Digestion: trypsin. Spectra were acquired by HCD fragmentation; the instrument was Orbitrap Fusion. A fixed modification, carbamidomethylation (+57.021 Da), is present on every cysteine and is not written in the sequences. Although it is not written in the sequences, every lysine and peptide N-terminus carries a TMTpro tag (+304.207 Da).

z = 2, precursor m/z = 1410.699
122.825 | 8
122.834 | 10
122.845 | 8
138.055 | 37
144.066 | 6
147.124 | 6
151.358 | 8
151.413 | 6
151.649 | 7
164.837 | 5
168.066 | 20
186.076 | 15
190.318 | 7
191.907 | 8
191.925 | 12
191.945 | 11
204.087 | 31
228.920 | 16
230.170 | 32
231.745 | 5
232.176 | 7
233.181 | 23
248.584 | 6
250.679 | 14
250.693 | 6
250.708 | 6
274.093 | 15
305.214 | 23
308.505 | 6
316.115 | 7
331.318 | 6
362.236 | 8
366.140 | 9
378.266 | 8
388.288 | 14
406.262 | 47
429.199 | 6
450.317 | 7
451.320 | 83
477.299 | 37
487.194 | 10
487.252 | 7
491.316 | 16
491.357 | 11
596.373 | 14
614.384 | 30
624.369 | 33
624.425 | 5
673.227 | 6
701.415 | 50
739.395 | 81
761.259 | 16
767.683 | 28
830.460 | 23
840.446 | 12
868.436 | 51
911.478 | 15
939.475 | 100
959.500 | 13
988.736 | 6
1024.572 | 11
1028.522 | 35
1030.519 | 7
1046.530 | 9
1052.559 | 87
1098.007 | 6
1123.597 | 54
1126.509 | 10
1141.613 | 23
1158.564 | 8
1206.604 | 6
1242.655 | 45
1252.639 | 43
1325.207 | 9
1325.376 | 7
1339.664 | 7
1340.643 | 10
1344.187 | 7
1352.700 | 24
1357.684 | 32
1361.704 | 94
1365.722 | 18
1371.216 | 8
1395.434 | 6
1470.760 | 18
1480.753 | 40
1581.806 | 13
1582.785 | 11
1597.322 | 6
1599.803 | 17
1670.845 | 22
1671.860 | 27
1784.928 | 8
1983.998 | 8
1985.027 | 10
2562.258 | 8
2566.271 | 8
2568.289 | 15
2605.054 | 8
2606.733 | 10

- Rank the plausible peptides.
  TAFDEAIAELDTLS[Phospho]EESYK, high, 99%

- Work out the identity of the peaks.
  451.320 [y1 +K], 614.384 [y2 +Y], 701.415 [y3 +S], 830.460 [y4 +E], 959.500 [y5 +E], 1126.509 [y6 +S[Phospho]], 1340.643 [y8 +TL], 406.262 [b1 +T], 477.299 [b2 +A], 624.369 [b3 +F], 739.395 [b4 +D], 868.436 [b5 +E], 939.475 [b6 +A], 1052.559 [b7 +I], 1123.597 [b8 +A], 1252.639 [b9 +E], 1365.722 [b10 +L], 1480.753 [b11 +D], 1581.806 [b12 +T], 1028.522 [y6-H3PO4], 1141.613 [y7-H3PO4], 1242.655 [y8-H3PO4], 1357.684 [y9-H3PO4], 1470.760 [y10-H3PO4], 1599.803 [y11-H3PO4], 1670.845 [y12-H3PO4], 1983.998 [y15-H3PO4], 378.266 [a1], 596.373 [a3], 840.446 [a5], 911.478 [a6], 1361.704 [precursor-H3PO4++], 316.115 [internal DEA], 429.199 [internal DEAI], 305.214 [cleaved tag], 1671.860 [y12-H3PO4 isotope]